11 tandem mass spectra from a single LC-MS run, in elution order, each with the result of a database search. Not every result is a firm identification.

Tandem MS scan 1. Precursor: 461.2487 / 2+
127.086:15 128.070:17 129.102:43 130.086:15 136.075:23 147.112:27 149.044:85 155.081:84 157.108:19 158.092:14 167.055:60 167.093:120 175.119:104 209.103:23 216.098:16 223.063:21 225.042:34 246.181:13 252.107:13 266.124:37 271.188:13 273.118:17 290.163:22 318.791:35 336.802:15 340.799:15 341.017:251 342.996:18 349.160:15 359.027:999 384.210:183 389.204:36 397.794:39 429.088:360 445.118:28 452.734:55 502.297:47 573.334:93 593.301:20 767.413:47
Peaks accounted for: nothing assigned
Rank 1: unknown

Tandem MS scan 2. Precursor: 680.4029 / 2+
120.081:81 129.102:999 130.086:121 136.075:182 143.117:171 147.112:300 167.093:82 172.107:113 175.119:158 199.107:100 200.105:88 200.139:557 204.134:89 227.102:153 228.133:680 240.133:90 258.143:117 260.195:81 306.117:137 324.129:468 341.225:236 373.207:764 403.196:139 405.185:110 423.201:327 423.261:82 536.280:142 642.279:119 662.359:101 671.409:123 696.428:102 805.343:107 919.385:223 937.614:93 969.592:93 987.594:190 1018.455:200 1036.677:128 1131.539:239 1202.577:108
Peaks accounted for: 147.112: y1+ +K, 373.207: y3+ +PE, 696.428: y6+ +PII, 1036.677: y9+ +VIK, 324.129: b2+ +EH(+57.02), 423.201: b3+ +V, 536.280: b4+ +I, 987.594: b8+, 129.102: y1-H2O+, 130.086: y1-NH3+, 258.143: y2-H2O+, 306.117: b2-H2O+, 405.185: b3-H2O+, 969.592: b8-H2O+
Rank 1: EH(+57.02)VIKPIIPEK
Estimated probability: 45%
Other possibilities: (+57.02)-EHVIKPIIPEK, 15%; E(+57.02)HVIKPIIPEK, 15%; something else, 25%

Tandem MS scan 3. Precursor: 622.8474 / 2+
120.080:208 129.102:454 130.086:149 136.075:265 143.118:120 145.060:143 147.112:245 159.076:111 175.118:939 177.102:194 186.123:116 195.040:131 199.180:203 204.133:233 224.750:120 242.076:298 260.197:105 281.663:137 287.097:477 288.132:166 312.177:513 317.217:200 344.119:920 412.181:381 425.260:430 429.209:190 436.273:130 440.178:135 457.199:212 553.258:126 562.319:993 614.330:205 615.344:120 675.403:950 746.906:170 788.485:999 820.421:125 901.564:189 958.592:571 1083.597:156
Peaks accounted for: 175.118: y1+ +R, 312.177: y2+ +H, 425.260: y3+ +I, 562.319: y4+ +H, 675.403: y5+ +L, 788.485: y6+ +L, 901.564: y7+ +L, 958.592: y8+ +G, 287.097: b2+ +(+57.02)-DN, 344.119: b3+ +G, 457.199: b4+ +L, 820.421: b7+ +LLH, 440.178: b4-NH3+, 553.258: b5-NH3+, 145.060: a1+, 429.209: a4+, 614.330: parent-NH3++
Rank 1: (+57.02)-DNGLLLHIHR
Estimated probability: 55%
Other possibilities: D(+57.02)NGLLLHIHR, 15%; something else, 30%

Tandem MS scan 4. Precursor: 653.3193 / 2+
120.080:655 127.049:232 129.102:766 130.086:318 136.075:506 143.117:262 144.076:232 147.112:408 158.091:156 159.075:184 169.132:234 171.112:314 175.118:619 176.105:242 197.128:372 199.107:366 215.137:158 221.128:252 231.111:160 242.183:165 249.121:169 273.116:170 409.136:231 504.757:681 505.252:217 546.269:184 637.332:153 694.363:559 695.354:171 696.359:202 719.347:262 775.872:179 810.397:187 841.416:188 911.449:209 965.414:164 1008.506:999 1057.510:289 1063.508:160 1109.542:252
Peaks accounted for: 175.118: y1+ +R, 694.363: y5+, 841.416: y6+ +F, 1057.510: y8+ +SE, 249.121: b2+ +FT, 158.091: y1-NH3+, 231.111: b2-H2O+, 221.128: a2+, 120.080: F immonium
Rank 1: FTSEFPH(+57.02)VER
Estimated probability: 25%
Other possibilities: FTSEFPHVE(+57.02)R, 10%; something else, 65%

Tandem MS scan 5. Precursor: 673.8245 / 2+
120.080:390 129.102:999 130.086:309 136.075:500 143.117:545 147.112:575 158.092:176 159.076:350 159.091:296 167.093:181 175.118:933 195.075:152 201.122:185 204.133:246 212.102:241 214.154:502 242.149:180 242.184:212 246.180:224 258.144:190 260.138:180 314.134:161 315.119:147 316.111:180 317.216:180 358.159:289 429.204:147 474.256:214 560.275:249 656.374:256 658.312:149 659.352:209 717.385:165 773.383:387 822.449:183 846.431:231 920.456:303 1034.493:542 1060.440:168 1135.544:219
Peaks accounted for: 175.118: y1+ +R, 560.275: y4+ +D(+57.02)NV, 659.352: y5+ +V, 773.383: y6+ +N, 920.456: y7+ +F, 1034.493: y8+ +N, 1135.544: y9+ +T, 212.102: b2+ +NP, 158.092: y1-NH3+, 195.075: b2-NH3+, 120.080: F immonium
Rank 1: NPTNFNVD(+57.02)NVR
Estimated probability: 70%
Other possibilities: something else, 30%

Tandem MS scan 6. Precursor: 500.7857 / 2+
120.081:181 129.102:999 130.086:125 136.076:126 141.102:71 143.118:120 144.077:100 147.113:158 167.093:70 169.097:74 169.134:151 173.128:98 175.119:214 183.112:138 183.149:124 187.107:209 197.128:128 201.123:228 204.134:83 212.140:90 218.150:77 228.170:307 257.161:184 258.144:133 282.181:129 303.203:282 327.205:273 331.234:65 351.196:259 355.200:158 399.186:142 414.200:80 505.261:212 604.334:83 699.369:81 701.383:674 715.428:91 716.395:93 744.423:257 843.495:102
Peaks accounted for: 147.113: y1+ +K, 505.261: y4+ +SD(+57.02)V, 604.334: y5+ +V, 701.383: y6+ +P, 351.196: y6++, 201.123: b2+ +LS, 129.102: y1-H2O+, 130.086: y1-NH3+, 228.170: y2-H2O+, 183.112: b2-H2O+, 282.181: b3-H2O+, 173.128: a2+
Rank 1: LSVPVSD(+57.02)VK
Estimated probability: 45%
Other possibilities: something else, 55%

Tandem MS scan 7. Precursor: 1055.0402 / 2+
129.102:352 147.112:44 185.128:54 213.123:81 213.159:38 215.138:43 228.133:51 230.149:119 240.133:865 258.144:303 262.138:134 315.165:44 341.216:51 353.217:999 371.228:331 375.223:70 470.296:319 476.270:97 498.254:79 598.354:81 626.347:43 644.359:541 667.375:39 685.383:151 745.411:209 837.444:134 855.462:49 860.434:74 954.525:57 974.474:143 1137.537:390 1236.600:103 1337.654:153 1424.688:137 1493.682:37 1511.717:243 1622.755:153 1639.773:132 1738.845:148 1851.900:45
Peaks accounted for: 147.112: y1+ +K, 262.138: y2+ +D, 375.223: y3+ +I, 476.270: y4+ +T, 644.359: y6+ +PA, 745.411: y7+ +T, 860.434: y8+ +D, 974.474: y9+ +N, 1137.537: y10+ +Y, 1236.600: y11+ +V, 1337.654: y12+ +T, 1424.688: y13+ +S, 1511.717: y14+ +S, 1639.773: y15+ +Q, 1738.845: y16+ +V, 258.144: b2+ +(+57.02)-VT, 371.228: b3+ +I, 470.296: b4+ +V, 598.354: b5+ +Q, 685.383: b6+ +S, 626.347: y6-H2O+, 1622.755: y15-NH3+, 240.133: b2-H2O+, 353.217: b3-H2O+, 667.375: b6-H2O+, 855.462: b8-H2O+, 954.525: b9-H2O+, 129.102: a1+, 230.149: a2+, 213.159: internal IV, 215.138: internal TI, 228.133: internal VQ, 315.165: internal VQS, 341.216: internal IVQ, 498.254: internal PATID
Rank 1: (+57.02)-VTIVQSSTVYNDTPATIDK
Estimated probability: 35%
Other possibilities: (+57.02)-VTIVQSSTVYNDTPATLDK, 35%; something else, 30%

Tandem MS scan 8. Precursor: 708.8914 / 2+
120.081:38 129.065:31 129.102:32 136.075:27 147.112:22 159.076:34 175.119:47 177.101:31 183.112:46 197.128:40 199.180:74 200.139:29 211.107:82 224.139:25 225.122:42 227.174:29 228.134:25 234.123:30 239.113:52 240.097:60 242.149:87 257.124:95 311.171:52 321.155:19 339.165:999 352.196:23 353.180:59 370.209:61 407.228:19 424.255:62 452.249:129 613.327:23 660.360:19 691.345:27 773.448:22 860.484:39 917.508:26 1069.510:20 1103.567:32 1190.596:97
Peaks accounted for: 175.119: y1+ +R, 660.360: y5+, 773.448: y6+ +I, 917.508: y8+ +SG, 1103.567: y10+ +GE, 1190.596: y11+ +S, 227.174: b2+ +LL, 407.228: y7-NH3++, 199.180: a2+
Rank 1: LLSGESGISLID(+57.02)R
Estimated probability: 30%
Other possibilities: LLSGE(+57.02)SGISLIDR, 5%; something else, 65%

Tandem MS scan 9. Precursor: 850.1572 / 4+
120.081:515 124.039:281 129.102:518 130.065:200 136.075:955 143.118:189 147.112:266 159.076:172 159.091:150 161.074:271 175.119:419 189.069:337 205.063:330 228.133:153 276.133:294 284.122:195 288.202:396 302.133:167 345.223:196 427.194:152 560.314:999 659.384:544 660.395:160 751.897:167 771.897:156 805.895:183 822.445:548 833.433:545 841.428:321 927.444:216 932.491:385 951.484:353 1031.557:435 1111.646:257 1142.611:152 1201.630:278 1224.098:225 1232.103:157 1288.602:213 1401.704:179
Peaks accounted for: 175.119: y1+ +R, 288.202: y2+ +L, 345.223: y3+ +G, 560.314: y5+ +SQ, 659.384: y6+ +V, 822.445: y7+ +Y, 951.484: y8+ +E, 1288.602: y11+ +SSY, 1401.704: y12+ +L, 1224.098: y22++, 205.063: b2+ +GM(+15.99), 276.133: a3+, 159.076: internal GT, 161.074: internal MG-CO, 189.069: internal MG, 284.122: internal VDS-H2O, 302.133: internal VDS, 120.081: F immonium, 136.075: Y immonium
Rank 1: GM(+15.99)VDSVFQAPMGTGTH(+57.02)HAVLSSYEYVSQGLR
Estimated probability: 15%
Other possibilities: GM(+15.99)VDSVFQAPMGTGTHH(+57.02)AVLSSYEYVSQGLR, 15%; GMVDSVFQAPM(+15.99)GTGTH(+57.02)HAVLSSYEYVSQGLR, 5%; something else, 65%

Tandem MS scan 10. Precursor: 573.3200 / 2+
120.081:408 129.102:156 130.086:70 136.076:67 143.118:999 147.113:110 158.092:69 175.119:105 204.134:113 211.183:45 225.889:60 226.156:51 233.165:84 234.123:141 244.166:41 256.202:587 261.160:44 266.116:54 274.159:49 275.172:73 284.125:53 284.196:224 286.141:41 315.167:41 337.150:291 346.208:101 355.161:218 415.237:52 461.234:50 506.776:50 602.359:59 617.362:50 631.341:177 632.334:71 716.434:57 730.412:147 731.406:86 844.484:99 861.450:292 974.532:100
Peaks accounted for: 175.119: y1+ +R, 632.334: y6+, 731.406: y7+ +V, 844.484: y8+ +I, 415.237: b3+ +(+57.02)-IMI, 158.092: y1-NH3+, 143.118: a1+, 274.159: a2+, 284.196: internal IVA
Rank 1: (+57.02)-IMIVAITDGR
Estimated probability: 35%
Other possibilities: AVLNFPLDAGK as its M+1 isotope, 10%; something else, 55%

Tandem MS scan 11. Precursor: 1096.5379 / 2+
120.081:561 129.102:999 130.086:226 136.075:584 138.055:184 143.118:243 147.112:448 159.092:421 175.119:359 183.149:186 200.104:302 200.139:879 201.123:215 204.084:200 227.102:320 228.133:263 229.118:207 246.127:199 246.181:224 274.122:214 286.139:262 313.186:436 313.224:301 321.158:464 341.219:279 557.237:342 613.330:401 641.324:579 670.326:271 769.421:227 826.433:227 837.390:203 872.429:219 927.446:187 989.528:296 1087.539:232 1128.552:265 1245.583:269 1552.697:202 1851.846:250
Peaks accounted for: nothing assigned
Rank 1: unknown

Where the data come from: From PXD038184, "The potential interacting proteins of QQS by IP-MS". The sample under study is from Arabidopsis thaliana. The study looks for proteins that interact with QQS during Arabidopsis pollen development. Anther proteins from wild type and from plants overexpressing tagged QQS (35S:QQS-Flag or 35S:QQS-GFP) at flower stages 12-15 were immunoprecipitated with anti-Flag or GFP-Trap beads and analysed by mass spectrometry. Experimental condition: material: anthers; time: flower stage 12-15; extract: immunoprecipitate. The protease used was trypsin. Mass spectrometer: LTQ. Fragmentation method: HCD.